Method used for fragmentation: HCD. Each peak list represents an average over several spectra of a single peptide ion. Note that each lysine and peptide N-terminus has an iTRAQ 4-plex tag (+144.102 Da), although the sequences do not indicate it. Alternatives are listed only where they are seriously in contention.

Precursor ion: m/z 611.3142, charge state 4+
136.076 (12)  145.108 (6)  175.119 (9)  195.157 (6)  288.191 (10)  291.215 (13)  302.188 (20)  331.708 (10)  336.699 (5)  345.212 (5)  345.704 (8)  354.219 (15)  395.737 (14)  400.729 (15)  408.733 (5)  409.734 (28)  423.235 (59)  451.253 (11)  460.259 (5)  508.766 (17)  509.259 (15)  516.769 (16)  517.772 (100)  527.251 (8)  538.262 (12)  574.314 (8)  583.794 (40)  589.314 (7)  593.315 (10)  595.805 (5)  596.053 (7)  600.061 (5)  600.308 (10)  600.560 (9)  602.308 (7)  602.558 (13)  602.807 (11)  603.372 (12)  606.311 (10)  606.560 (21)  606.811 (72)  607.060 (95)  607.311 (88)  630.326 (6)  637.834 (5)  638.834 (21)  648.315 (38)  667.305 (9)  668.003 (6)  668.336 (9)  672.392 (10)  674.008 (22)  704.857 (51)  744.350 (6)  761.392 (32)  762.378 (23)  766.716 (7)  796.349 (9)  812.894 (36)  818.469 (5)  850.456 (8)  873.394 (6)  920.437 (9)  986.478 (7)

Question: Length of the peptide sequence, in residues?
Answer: Number of residues: 18.

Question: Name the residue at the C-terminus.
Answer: It is arginine (R).

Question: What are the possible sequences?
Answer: KGESQTDIEITREEDFTR
ID confidence: 99%

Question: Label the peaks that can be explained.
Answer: 175.119 -> y1 | 423.235 -> y3 | 538.262 -> y4 | 667.305 -> y5 | 796.349 -> y6 | 527.251 -> y8(2+) | 583.794 -> y9(2+) | 648.315 -> y10(2+) | 704.857 -> y11(2+) | 812.894 -> y13(2+) | 920.437 -> y15(2+) | 603.372 -> b3 | 302.188 -> b3(2+) | 345.704 -> b4(2+) | 818.469 -> b5 | 409.734 -> b5(2+) | 460.259 -> b6(2+) | 517.772 -> b7(2+) | 574.314 -> b8(2+) | 638.834 -> b9(2+) | 674.008 -> b15(3+) | 672.392 -> b4-18 | 336.699 -> b4-18(2+) | 400.729 -> b5-18(2+) | 451.253 -> b6-18(2+) | 508.766 -> b7-18(2+) | 509.259 -> b7-17(2+) | 630.326 -> b9-17(2+) | 606.811 -> precursor-18(4+) | 607.060 -> precursor-17(4+) | 145.108 -> intact tag | 607.311 -> precursor-17(4+) M+1

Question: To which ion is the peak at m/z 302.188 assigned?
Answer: That peak, m/z 302.188, is b3(2+): the first 3 residues (KGE), charge 2+.

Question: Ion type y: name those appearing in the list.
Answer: y1, y3, y4, y5, y6, y8, y9, y10, y11, y13 and y15.

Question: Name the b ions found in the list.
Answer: b3, b4, b5, b6, b7, b8, b9 and b15.